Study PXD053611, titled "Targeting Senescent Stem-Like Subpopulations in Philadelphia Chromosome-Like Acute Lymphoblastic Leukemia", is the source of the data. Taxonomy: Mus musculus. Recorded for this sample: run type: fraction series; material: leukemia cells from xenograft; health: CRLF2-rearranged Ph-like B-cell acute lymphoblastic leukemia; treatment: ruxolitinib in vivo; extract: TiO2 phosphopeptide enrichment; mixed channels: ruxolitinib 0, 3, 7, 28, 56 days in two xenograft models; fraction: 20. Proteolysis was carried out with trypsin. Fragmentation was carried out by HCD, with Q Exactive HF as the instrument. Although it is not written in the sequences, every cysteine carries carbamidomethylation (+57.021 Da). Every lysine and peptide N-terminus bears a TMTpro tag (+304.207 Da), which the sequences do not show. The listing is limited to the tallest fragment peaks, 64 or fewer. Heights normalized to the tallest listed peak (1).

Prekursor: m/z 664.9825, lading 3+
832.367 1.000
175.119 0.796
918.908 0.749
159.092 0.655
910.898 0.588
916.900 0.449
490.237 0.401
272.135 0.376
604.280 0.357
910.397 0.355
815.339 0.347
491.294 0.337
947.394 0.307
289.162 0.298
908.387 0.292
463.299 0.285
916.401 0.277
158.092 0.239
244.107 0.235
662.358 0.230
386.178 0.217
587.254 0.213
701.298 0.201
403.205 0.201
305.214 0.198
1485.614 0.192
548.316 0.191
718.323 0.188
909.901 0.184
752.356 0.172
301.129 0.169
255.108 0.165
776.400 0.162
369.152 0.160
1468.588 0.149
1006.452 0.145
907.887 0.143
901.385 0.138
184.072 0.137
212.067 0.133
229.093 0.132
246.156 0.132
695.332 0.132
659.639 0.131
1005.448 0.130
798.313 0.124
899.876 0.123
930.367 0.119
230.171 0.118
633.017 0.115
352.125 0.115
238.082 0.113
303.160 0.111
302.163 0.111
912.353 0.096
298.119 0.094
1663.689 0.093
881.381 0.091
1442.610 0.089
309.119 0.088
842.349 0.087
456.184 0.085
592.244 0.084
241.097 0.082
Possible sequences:
- WGNNNRDNNNSNNR (confidence 0.99)
Elemental formula: C72[13C]7H122N30[15N]2O29; Precursor mass error: +1.3 ppm; Explained intensity: 54%; Cleavages seen: 12 of 13; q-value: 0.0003; Source protein: Heterogeneous nuclear ribonucleoprotein U-like protein 1 (Hnrnpul1, Q8VDM6); Position in protein: 675-688; Order taken from the database: N5-R6
Peaks accounted for: {"158.092": "y1-17", "159.092": "immonium W", "175.119": "y1", "229.093": "internal NN", "272.135": "y2-17", "289.162": "y2", "305.214": "tag ion", "386.178": "y3-17", "403.205": "y3", "463.299": "a1", "490.237": "y4", "491.294": "b1", "548.316": "b2", "587.254": "y5-17", "604.280": "y5", "662.358": "b3", "695.332": "b9^2", "701.298": "y6-17", "718.323": "y6", "752.356": "b10^2", "776.400": "b4", "815.339": "y7-17", "832.367": "y7", "930.367": "y8-17", "947.394": "y8", "1485.614": "y13-17"}